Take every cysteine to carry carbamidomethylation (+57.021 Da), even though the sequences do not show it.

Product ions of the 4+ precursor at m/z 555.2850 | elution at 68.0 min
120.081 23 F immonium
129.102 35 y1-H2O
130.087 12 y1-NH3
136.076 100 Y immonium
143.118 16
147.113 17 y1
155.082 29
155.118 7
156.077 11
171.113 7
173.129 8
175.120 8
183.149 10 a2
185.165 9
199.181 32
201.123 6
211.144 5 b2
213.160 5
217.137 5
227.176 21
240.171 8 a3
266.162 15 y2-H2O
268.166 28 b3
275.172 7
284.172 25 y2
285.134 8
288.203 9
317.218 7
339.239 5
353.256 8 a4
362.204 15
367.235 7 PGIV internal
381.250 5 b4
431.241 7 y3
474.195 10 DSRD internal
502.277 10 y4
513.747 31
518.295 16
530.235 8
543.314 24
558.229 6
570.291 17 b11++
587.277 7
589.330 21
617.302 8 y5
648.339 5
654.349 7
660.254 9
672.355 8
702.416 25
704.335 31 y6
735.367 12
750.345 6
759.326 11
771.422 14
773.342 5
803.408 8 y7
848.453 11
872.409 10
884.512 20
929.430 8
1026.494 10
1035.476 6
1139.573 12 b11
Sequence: LPGIVADSRDDLYVSDAFHK, 99%
Mods: none; Calculated monoisotopic mass: 2217.1066 Da; Precursor mass error: +1.9 ppm; Share of listed intensity explained: 45%; Backbone bonds with an ion: 11 of 19; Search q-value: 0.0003; Measured neutral mass: 2217.111 Da
Likely also present: LLLVEPEGIK/2 at m/z 555.84, with b2 227.176, y3 317.218, y5 543.314, y6 672.355, y7 771.422, y8 884.512

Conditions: Proteins were subjected to digestion with trypsin. Run on Q Exactive, fragmented with HCD.